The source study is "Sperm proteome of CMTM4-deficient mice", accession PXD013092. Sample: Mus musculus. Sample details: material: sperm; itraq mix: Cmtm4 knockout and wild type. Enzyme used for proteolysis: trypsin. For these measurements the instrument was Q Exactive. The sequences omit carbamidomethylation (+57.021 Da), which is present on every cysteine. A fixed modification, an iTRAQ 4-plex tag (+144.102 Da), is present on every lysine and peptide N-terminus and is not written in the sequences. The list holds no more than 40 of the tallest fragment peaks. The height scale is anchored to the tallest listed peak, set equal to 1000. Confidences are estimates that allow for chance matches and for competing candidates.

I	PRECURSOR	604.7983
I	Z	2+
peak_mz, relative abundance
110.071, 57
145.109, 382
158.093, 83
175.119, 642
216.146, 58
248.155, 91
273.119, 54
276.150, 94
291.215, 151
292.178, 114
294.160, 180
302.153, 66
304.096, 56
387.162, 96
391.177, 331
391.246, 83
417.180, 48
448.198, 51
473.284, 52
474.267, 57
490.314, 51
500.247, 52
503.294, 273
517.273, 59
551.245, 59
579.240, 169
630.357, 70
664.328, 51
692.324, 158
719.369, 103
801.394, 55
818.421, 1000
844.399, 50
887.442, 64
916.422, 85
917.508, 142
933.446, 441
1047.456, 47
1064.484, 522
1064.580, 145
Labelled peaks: 145.109 tag ion; 158.093 y1-NH3; 175.119 y1; 248.155 a1; 273.119 y2-NH3; 276.150 b1; 302.153 internal GML; 304.096 internal N[+0.9840]GM; 387.162 y3-NH3; 391.177 b2; 417.180 internal N[+0.9840]GML; 448.198 b3; 500.247 y4-NH3; 517.273 y4; 551.245 a4; 579.240 b4; 630.357 y5; 664.328 a5; 692.324 b5; 801.394 y7-NH3; 818.421 y7; 916.422 y8-NH3; 933.446 y8
Top candidate: MN[+0.9840]GMLLNDR (very high)
Mods: deamidation on N2; Elemental formula: C46[13C]3H85N14[15N]O16S2; Error: +0.8 ppm; Matched intensity: 66%; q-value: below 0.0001; Neutral mass: 1207.582 Da; Residues whose order the peaks leave open: L6-D8